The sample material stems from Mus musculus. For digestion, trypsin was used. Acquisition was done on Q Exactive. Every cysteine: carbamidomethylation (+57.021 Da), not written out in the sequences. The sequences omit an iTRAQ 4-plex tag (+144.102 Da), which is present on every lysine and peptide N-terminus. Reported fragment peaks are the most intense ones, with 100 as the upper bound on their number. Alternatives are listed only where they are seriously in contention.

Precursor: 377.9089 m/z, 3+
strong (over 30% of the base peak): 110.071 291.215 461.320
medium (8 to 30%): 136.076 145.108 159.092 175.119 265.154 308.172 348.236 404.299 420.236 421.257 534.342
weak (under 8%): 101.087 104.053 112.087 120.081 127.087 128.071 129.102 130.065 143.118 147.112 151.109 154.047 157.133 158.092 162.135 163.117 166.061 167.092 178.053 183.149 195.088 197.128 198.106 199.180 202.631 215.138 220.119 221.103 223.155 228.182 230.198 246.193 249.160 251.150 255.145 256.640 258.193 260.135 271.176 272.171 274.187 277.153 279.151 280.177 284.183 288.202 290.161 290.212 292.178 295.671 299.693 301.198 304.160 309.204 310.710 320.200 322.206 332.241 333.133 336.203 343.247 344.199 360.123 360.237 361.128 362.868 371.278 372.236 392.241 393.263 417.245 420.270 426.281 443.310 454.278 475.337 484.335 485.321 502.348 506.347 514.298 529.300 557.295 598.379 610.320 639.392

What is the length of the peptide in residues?
7 residues.

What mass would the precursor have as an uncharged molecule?
1130.705 Da, which is the difference m/z − 1.00728 multiplied by 3.

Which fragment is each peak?
H immonium at 110.07; y1 at 291.22; y3 at 461.32; intact tag at 145.11; b1 at 308.17; b2 at 421.26; y2 at 404.30; b3 at 534.34; Y immonium at 136.08; y4^2 at 299.69; a3 at 506.35; a1 at 280.18; y1-NH3 at 274.19; int. HG at 195.09; a2 at 393.26; y4 at 598.38; b4^2 at 336.20; parent-NH3^3 at 372.24; int. LH-CO at 223.16; int. LH at 251.15; y3-H2O at 443.31; int. HG-CO at 167.09

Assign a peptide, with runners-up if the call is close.
YLLHGLK
ID confidence: 0.99
Next best: -

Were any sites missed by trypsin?
There are none.

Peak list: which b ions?
b1, b2, b3 and b4.

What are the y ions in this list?
y1, y2, y3 and y4.

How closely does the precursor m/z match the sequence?
Error -0.6 ppm vs. calculated m/z 377.9091.